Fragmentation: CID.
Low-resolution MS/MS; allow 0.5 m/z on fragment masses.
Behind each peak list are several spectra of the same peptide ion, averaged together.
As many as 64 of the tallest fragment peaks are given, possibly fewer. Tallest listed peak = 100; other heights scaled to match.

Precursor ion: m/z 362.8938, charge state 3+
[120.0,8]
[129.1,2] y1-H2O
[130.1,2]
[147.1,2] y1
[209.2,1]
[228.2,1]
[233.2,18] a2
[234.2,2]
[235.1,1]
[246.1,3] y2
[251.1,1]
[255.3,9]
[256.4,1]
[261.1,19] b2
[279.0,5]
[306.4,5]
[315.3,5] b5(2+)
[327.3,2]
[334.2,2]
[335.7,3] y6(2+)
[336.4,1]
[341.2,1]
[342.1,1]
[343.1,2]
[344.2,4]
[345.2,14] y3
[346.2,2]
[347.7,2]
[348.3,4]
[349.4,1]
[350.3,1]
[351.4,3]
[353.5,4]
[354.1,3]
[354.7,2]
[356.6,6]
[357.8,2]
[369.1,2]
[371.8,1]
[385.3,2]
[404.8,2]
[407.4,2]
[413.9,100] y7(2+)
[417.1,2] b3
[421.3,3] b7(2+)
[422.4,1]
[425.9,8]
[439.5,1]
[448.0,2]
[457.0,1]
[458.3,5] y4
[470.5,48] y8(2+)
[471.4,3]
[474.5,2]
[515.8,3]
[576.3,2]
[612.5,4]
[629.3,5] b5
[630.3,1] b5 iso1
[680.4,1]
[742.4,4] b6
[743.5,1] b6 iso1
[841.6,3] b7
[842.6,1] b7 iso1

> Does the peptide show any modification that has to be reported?
No, none.

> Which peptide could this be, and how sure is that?
FIRPDIVVK
Conf.: 99%
Alternative assignments: none in contention

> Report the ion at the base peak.
The m/z 413.9 peak is y7(2+), meaning the last 7 residues (RPDIVVK), charge 2+.

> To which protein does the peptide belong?
Small ribosomal subunit protein uS9m (mrps9, O14006), residues 125 to 133.